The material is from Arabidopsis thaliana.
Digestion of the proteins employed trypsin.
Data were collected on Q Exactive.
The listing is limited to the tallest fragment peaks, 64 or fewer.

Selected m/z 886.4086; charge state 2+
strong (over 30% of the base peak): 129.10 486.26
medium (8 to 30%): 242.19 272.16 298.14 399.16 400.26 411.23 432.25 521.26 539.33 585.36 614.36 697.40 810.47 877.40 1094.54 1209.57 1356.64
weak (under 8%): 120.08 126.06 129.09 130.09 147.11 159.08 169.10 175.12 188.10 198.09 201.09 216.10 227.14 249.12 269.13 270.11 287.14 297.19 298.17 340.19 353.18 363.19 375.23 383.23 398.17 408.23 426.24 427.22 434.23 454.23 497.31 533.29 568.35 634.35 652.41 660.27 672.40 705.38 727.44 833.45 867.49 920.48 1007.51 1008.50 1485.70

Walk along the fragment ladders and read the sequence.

Neutral precursor mass: 1770.803 Da, from m/z 886.4086 at charge 2+.

From a start of water plus a proton (19.018), the y ions read from the C-terminal end:
y1 147.11: +128.09 = K
y3 363.19: +216.08 = a mass that would fit D + T, or E + S
y4 434.23: +71.04 = A
y5 521.26: +87.03 = S
y6 634.35: +113.09 = L/I
y7 705.38: +71.03 = A
y8 833.45: +128.07 = Q
y9 920.48: +87.03 = S
y10 1007.51: +87.03 = S
y11 1094.54: +87.03 = S
y12 1209.57: +115.03 = D
y13 1356.64: +147.07 = F
y14 1485.70: +129.06 = E
Interval from the last y ion to the full peptide (MH+): 286.11 = an open gap

The b ladder begins at 1.007 (a proton) and is read from the N-terminus:
b2 216.10: +215.09 = a mass that would fit N + T, or Q + S
b3 287.14: +71.04 = A

The steps fix (215.09 Da)AEFDSSSQALSA(216.08 Da)K, where a mass stands for residues that they leave open. Any L could be I.

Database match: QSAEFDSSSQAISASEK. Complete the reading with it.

215.09 Da is QS, whose residues add up to 215.091.
216.08 Da is SE, whose residues add up to 216.075.
Its calculated mass is 1770.791 Da, and the precursor gives 1770.803.

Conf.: 99%
Explained peaks: {"129.10": "y(1)-H2O", "521.26": "y(5)", "272.16": "AIS internal", "1209.57": "y(12)", "1094.54": "y(11)", "877.40": "parent-H2O++", "399.16": "b(4)-NH3", "1356.64": "y(13)", "705.38": "y(7)", "363.19": "y(3)", "434.23": "y(4)", "216.10": "b(2)", "920.48": "y(9)", "1007.51": "y(10)", "634.35": "y(6)", "398.17": "b(4)-H2O", "147.11": "y(1)", "1485.70": "y(14)", "833.45": "y(8)", "660.27": "b(6)-H2O", "269.13": "b(3)-H2O", "188.10": "a(2)", "270.11": "b(3)-NH3", "287.14": "b(3)", "198.09": "b(2)-H2O", "408.23": "y(8)-H2O++", "120.08": "imm F", "130.09": "y(1)-NH3"}